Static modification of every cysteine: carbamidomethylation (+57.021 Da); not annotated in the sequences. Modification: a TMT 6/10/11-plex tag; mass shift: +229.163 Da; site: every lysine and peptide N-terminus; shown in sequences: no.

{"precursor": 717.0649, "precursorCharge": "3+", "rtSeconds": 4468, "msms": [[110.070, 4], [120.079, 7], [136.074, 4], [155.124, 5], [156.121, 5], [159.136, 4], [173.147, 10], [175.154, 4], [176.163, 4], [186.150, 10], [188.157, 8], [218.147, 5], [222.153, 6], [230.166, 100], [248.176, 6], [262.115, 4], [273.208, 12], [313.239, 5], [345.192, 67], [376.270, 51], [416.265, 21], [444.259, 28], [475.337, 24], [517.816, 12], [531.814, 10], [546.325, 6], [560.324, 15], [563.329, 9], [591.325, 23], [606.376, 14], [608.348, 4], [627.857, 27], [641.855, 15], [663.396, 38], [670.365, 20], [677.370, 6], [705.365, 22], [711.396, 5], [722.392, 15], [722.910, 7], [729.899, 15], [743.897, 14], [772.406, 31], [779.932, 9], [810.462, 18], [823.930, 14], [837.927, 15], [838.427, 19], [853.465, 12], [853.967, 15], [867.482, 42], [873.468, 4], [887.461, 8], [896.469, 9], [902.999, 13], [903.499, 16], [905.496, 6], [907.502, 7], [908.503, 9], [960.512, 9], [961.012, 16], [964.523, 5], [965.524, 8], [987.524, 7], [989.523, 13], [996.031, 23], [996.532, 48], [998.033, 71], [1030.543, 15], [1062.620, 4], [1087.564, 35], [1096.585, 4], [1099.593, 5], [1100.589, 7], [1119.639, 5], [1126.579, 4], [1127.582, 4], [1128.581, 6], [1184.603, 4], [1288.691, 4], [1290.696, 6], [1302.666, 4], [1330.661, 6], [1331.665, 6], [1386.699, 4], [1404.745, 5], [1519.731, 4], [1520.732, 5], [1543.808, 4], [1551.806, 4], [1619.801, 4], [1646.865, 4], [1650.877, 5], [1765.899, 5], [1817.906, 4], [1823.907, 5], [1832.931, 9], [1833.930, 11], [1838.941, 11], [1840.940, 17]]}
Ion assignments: {"y1": 376.270, "y2": 475.337, "y3": 606.376, "y4": 663.396, "y5": 810.462, "y6": 867.482, "y7": 1030.543, "y8": 1087.564, "y9++": 722.910, "y10++": 779.932, "y11++": 853.465, "y12++": 902.999, "b1": 345.192, "b2": 444.259, "b3": 591.325, "b4": 705.365, "b5": 1062.620, "b5++": 531.814, "b6": 1119.639, "b6++": 560.324, "b7++": 641.855, "b8++": 670.365, "b9++": 743.897, "b10": 1543.808, "b10++": 772.406, "b11++": 837.927, "b12++": 887.461, "a2": 416.265, "a3": 563.329, "a4": 677.370, "int(FN)": 262.115, "imm(F)": 120.079, "imm(Y)": 136.074, "intact tag": 230.166, "b11++ 13C": 838.427, "y11++ 13C": 853.967, "y12++ 13C": 903.499}
Call: DVFNKGYGFGMVK
Posterior probability: 99%
Not ruled out: none found
Elemental formula: C92[13C]12H160N19[15N]3O24S; Theoretical neutral mass: 2148.2010 Da; Bonds covered: 12 of 12; Protein: Non-selective voltage-gated ion channel VDAC3 (Vdac3, Q60931); Organism: Mus musculus; Measured neutral mass: 2148.173 Da; Residues whose order the peaks leave open: none

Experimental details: Taxon: Mus musculus. Sample details: run type: fraction series; material: striatum; mixed conditions: vehicle + L-dopa and sitagliptin + L-dopa; fraction: fraction 05. Digestion of the proteins employed trypsin. Which instrument and fragmentation? Orbitrap Exploris 240 and HCD.